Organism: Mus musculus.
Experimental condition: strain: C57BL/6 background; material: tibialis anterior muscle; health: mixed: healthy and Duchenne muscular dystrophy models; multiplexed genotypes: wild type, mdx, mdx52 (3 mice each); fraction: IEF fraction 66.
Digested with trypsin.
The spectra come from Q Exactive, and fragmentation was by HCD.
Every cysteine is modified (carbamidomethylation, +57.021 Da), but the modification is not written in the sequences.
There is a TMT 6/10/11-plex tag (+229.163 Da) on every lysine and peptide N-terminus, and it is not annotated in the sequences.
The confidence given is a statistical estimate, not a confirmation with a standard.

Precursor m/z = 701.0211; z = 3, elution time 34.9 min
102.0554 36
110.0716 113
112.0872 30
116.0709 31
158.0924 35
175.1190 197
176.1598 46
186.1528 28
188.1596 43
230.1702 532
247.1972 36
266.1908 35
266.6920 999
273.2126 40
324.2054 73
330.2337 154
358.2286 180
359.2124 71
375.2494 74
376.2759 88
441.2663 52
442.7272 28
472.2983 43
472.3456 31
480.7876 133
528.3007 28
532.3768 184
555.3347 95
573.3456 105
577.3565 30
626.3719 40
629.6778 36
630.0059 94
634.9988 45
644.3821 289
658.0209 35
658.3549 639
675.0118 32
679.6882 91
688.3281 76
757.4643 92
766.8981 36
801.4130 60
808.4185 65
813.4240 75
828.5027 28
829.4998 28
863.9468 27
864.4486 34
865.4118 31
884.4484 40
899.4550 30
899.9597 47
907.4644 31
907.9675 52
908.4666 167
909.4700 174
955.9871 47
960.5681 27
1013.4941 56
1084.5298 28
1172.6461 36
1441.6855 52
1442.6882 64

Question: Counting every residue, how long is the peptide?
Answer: 13 residues in total.

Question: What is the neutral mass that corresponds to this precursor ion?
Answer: In daltons, 2100.041, from (m/z − 1.00728) × 3.

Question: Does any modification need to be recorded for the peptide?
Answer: Yes, the peptide bears oxidation on M2 and oxidation on M6.

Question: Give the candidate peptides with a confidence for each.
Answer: QM[Oxidation]SCLM[Oxidation]EALEDKR, probability 0.98

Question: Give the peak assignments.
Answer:
266.6920 → y2++
230.1702 → whole tag
175.1190 → y1
532.3768 → y2
358.2286 → b1
330.2337 → a1
480.7876 → y6++
679.6882 → parent-CH4SO+++
688.3281 → b4-CH4SO
324.2054 → y3++
801.4130 → b5-CH4SO
441.2663 → b2-CH4SO
1172.6461 → y8-CH4SO
102.0554 → imm E
158.0924 → y1-NH3
865.4118 → b5
112.0872 → imm R-NH3
528.3007 → b3-CH4SO
960.5681 → y6

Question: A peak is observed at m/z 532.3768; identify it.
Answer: m/z 532.3768 corresponds to y2, i.e. the last 2 residues (KR), charge 1+.

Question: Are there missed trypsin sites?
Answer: Total missed: 1 (after K12).